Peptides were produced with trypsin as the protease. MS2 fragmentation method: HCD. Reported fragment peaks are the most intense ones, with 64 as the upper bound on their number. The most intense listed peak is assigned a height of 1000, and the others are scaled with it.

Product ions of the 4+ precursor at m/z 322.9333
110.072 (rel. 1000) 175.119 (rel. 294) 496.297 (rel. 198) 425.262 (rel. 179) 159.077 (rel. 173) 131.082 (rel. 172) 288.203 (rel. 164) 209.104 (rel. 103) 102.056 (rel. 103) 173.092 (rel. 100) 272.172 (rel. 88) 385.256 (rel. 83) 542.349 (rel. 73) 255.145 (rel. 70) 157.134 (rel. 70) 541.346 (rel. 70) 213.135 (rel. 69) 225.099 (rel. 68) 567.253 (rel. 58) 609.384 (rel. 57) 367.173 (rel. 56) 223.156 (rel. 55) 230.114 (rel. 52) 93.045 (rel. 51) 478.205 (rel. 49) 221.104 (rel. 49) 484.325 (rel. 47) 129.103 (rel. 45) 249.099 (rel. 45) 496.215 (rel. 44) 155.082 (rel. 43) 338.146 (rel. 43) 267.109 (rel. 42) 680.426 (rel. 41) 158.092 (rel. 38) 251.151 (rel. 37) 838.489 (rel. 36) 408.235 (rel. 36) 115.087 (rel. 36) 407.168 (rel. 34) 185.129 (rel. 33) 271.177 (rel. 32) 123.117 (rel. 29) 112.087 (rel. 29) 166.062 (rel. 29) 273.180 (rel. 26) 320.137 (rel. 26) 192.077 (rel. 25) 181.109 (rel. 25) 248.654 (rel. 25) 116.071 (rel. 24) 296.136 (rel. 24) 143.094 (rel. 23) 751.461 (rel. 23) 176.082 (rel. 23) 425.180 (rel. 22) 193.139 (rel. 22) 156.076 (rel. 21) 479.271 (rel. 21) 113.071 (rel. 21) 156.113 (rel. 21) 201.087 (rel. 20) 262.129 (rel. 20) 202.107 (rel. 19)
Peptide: IAEHSAALAHIR
Probability: 99%
PTMs: none
Elemental formula: C56H93N19O16
Calculated monoisotopic mass: 1287.7048 Da
Mass error: -0.5 ppm
Precursor neutral mass: 1287.704 Da
Fragment assignments:
* 110.07 = Imm-H
* 175.12 = y1
* 496.30 = y4
* 425.26 = y3
* 159.08 = internal-SA
* 131.08 = internal-SA-CO
* 288.20 = y2
* 209.10 = internal-AH
* 102.06 = Imm-E
* 173.09 = internal-AE-CO
* 157.13 = a2
* 213.14 = y3 2+
* 225.10 = internal-HS
* 609.38 = y5
* 367.17 = internal-HSAA
* 223.16 = internal-HI-CO
* 230.11 = internal-SAA
* 249.10 = internal-EH-H2O
* 338.15 = internal-AEH
* 267.11 = internal-EH
* 680.43 = y6
* 158.09 = y1-NH3
* 251.15 = internal-HI
* 838.49 = y8
* 408.24 = y3-NH3
* 185.13 = b2
* 271.18 = y2-NH3
* 112.09 = Imm-R-NH3
* 320.14 = internal-AEH-H2O
* 181.11 = internal-AH-CO
* 248.65 = y4 2+
* 296.14 = internal-HSA
* 751.46 = y7
* 425.18 = internal-AEHS
* 479.27 = y4-NH3
* 201.09 = internal-AE